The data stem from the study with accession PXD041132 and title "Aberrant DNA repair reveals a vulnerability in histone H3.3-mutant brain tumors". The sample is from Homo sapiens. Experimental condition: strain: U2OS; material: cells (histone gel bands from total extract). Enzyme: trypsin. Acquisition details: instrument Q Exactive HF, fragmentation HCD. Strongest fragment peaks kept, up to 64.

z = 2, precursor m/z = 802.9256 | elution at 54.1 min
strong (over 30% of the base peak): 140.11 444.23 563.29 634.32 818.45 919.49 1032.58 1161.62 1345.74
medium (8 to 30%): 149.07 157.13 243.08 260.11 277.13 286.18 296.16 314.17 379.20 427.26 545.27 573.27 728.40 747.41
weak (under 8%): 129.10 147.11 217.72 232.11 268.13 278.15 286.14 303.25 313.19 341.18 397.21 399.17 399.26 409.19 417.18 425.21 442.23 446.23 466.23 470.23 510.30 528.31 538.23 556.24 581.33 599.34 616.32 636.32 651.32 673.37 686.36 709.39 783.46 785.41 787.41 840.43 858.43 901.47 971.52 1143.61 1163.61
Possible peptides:
  MQK(prop)EITALAPSTMK [fairly confident]
Monoisotopic mass: 1603.8314 Da
Precursor error: +3.3 ppm
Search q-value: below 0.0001
Annotated peaks: 563.29 [y5], 919.49 [y9], 444.23 [b3], 1032.58 [y10], 1161.62 [y11], 634.32 [y6], 1345.74 [y12], 818.45 [y8], 260.11 [b2], 747.41 [y7], 314.17 [internal K(prop)E], 573.27 [b4], 427.26 [internal K(prop)EI], 296.16 [internal K(prop)E-H2O], 545.27 [y5-H2O], 243.08 [b2-NH3], 286.18 [internal ITA], 728.40 [y13-H2O^2], 379.20 [y3], 442.23 [internal QK(prop)E], 278.15 [y2], 313.19 [internal QK(prop)], 417.18 [internal PSTM], 1143.61 [y11-H2O], 268.13 [internal PST-H2O], 686.36 [b5], 528.31 [internal K(prop)EIT], 616.32 [y6-H2O], 286.14 [internal PST], 858.43 [b7], 232.11 [a2], 129.10 [y1-H2O], 399.26 [internal ITAL], 787.41 [b6], 147.11 [y1], 971.52 [b8], 673.37 [y12^2], 840.43 [b7-H2O], 901.47 [y9-H2O], 466.23 [y4], 556.24 [b4-NH3]